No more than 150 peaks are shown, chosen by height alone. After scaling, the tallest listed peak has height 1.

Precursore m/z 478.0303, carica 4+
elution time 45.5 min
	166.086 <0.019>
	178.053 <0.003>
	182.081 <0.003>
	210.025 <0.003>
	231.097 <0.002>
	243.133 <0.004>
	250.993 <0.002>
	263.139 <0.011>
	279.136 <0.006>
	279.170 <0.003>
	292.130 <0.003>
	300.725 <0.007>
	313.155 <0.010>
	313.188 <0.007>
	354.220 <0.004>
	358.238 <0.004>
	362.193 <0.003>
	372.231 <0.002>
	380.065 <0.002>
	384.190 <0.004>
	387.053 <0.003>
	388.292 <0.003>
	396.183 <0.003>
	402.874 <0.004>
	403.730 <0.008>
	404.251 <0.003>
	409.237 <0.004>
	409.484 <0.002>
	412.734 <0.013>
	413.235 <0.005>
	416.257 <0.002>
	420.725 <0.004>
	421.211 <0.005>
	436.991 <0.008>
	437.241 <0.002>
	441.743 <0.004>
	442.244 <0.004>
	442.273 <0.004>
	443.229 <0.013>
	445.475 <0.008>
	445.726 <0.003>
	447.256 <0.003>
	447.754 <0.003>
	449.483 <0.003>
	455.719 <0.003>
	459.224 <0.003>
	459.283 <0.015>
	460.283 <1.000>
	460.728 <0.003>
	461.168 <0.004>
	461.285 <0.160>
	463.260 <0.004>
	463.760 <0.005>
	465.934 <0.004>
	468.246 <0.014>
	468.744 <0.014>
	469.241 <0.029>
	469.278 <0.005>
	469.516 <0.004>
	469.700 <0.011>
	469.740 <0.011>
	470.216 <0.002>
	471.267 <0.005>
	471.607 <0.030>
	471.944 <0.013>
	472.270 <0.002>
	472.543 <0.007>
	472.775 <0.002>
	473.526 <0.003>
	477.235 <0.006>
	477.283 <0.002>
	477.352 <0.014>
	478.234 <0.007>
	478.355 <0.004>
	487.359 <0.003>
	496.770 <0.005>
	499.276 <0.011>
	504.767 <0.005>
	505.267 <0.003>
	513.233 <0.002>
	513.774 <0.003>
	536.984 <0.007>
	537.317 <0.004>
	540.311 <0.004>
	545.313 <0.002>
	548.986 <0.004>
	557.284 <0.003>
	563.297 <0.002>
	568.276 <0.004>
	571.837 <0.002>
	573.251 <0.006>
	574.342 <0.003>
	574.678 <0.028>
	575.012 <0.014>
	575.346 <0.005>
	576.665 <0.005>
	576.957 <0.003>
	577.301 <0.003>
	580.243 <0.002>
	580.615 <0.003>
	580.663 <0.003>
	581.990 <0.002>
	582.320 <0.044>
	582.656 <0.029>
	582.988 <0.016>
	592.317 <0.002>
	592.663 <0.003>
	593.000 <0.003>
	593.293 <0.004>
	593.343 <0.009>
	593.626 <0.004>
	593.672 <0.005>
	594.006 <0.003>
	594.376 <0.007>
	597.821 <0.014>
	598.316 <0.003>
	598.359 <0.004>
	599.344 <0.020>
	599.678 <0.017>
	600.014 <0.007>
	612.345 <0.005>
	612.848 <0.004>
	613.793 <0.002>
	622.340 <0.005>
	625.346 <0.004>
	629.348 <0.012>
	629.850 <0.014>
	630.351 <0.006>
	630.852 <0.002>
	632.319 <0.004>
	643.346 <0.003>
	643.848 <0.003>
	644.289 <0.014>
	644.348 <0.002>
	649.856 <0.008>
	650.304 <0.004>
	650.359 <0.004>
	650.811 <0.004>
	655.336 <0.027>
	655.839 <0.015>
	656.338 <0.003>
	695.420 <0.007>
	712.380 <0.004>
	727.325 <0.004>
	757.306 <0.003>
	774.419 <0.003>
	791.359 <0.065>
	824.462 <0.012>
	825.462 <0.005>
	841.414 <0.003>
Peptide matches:
* VRVPRPPYNDDLVKKL - 0.60
* other - 0.40
Measured neutral mass: 1908.092 Da
Peak annotations: 388.292 y3 +KKL, 487.359 y4 +V, 300.725 y5++ +L, 358.238 y6++ +D, 540.311 b9++, 597.821 b10++ +D, 655.336 b11++ +D, 593.343 b15+++, 463.760 y8-H2O++, 473.526 precursor-H2O++++, 655.839 b11++ isotope, 656.338 b11++ 2nd isotope

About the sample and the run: Sample: Chlamydomonas reinhardtii. Sample details: run type: fraction series; strain: UTEX 90; material: whole-cell native extract; treatment: DSSO crosslinking (0.5 mM, 1 hour); extract: size exclusion chromatography fraction of native extract; fraction: SEC fraction 14. enzyme=chymotrypsin. Setup: Orbitrap Fusion Lumos, CID.